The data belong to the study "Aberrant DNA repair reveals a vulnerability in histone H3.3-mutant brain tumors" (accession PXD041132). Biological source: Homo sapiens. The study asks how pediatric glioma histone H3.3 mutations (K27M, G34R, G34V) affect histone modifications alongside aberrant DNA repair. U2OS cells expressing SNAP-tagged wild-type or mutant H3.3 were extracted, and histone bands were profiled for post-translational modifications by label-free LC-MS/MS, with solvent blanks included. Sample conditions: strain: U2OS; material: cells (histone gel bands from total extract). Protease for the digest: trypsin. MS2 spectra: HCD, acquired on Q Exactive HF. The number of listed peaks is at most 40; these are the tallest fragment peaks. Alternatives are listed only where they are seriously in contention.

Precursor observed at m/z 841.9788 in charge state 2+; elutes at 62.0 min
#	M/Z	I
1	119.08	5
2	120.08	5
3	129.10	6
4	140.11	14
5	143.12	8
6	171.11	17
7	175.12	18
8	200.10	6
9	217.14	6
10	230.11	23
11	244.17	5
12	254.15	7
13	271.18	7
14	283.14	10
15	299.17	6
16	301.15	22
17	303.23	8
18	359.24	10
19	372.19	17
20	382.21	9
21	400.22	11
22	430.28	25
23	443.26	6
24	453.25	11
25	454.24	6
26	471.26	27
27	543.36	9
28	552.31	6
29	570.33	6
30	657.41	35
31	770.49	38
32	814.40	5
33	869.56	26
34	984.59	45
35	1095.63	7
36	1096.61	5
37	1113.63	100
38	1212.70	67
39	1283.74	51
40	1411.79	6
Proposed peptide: VATQAVEDVLNIAK(+56.03)R
Confidence in the match: 0.90
Mods: propionylation on K14
Monoisotopic mass: 1681.9363 Da
Share of listed intensity explained: 89%
Cleavages seen: 13 of 14
Protein's organism: Homo sapiens
Order not fixed by the main ion series: V1-A2
Peak labels: 143.12 is a2 | 171.11 is b2 | 175.12 is y1 | 200.10 is int(QA) | 230.11 is int(TQ) | 244.17 is a3 | 254.15 is b3-H2O | 283.14 is int(ATQ-H2O) | 299.17 is int(QAV) | 301.15 is int(ATQ) | 359.24 is y2 | 382.21 is b4-H2O | 400.22 is b4 | 430.28 is y3 | 443.26 is a5 | 453.25 is b5-H2O | 471.26 is b5 | 543.36 is y4 | 552.31 is b6-H2O | 570.33 is b6 | 657.41 is y5 | 770.49 is y6 | 814.40 is b8 | 869.56 is y7 | 984.59 is y8 | 1095.63 is y9-H2O | 1096.61 is y9-NH3 | 1113.63 is y9 | 1212.70 is y10 | 1283.74 is y11 | 1411.79 is y12